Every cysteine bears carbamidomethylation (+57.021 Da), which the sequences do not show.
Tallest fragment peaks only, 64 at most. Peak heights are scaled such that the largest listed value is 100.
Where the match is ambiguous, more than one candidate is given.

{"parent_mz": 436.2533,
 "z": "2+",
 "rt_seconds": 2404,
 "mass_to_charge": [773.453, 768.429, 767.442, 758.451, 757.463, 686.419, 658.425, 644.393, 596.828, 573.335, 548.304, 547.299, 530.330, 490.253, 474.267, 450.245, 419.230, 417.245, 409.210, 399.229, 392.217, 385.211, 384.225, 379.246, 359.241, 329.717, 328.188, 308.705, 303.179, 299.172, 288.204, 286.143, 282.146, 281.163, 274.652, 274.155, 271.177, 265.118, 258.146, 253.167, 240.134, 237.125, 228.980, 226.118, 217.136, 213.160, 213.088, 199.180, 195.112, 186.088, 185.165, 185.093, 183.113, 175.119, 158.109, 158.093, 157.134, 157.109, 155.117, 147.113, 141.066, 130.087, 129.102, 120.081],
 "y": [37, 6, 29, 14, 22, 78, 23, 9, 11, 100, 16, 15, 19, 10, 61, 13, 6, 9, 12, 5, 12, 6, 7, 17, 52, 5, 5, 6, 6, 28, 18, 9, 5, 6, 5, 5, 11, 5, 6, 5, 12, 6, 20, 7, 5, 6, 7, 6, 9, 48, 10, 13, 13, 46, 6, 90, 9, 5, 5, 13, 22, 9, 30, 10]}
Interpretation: NALVDALR
Match probability: 0.99
PTMs: none
Elemental formula: C37H66N12O12
Share of listed intensity explained: 54%
Bond coverage: 7 of 7
Order not shown by the fragments: none
Peaks accounted for:
573.335	y5
158.093	a2
686.419	y6
474.267	y4
359.241	y3
186.088	b2
175.119	y1
299.172	b3
757.463	y7
288.204	y2
271.177	a3
185.165	internal LV-28
286.143	internal VDA
281.163	b3-18
213.160	internal LV
328.188	internal LVD
282.146	b3-17
157.109	y1-18

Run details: Recorded for this sample: organism: Metallosphaera javensis; material: whole cells; treatment: none (host monoculture). Protease used: trypsin. The instrument in this experiment was Orbitrap Exploris 480; ions were fragmented by HCD.